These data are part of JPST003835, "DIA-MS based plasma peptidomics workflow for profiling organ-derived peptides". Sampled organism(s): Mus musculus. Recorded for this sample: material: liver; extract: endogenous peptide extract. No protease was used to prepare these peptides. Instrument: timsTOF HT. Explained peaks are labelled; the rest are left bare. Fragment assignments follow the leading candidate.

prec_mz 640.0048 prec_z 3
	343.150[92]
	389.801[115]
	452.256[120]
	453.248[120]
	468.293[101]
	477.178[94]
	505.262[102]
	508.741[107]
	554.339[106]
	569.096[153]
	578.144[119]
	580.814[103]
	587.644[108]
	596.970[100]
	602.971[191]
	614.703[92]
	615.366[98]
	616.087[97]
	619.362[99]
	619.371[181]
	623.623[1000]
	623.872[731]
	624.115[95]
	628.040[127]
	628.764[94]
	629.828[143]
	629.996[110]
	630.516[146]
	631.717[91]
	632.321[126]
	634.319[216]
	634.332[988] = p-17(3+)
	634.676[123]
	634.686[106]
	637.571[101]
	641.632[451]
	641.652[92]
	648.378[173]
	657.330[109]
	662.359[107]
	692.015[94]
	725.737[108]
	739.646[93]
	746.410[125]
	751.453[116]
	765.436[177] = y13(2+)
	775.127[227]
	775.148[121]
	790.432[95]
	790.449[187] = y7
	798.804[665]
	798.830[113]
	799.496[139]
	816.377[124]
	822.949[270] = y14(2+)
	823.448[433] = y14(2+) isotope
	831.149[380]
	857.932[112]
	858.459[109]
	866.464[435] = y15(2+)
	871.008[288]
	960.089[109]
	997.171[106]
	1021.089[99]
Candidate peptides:
#1 WSDNWRGIIESKRASL - 90%
Calculated mass: 1916.9857 Da
Precursor mass error: +3.6 ppm
Explained intensity: 20%
Bonds covered: 4 of 15
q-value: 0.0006
Residues whose order the peaks leave open: N4-I9, E10-L16